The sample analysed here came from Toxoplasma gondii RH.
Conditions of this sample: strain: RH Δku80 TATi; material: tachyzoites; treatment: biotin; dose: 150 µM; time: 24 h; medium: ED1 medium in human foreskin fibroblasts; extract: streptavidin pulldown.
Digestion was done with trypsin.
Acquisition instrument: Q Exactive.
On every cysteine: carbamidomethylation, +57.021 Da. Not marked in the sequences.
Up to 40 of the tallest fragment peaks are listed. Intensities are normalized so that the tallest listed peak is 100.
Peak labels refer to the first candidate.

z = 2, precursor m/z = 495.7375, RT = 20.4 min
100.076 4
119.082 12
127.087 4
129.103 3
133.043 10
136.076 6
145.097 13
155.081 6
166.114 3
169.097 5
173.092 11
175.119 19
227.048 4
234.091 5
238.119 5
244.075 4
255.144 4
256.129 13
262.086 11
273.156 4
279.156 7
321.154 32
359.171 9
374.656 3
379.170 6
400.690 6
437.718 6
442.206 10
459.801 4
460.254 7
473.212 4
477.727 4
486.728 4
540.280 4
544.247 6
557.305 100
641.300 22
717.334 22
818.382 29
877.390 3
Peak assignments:
mz,ion
557.31,y5
818.38,y7
717.33,y6
175.12,y1
256.13,b3-H2O
145.10,a2
262.09,int(TC)
173.09,b2
133.04,Imm-C(cam)
359.17,y6^2
279.16,y5^2
460.25,y4
400.69,y7-H2O^2
155.08,b2-H2O
234.09,int(TC-CO)
169.10,int(PA)
486.73,precursor-H2O^2
540.28,y5-NH3
244.08,int(TC-H2O)
Likeliest peptide: ATTCPAVDR (confidence 99%)
Formula: C39H67N13O15S
Calculated monoisotopic mass: 989.4600 Da
Precursor error: +0.4 ppm
Explained intensity: 66%
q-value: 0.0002
From protein: Uncharacterized protein (BN1205_092210, B6KGI0)
Residues: 356-364
Taxon: Toxoplasma gondii
Precursor neutral mass: 989.460 Da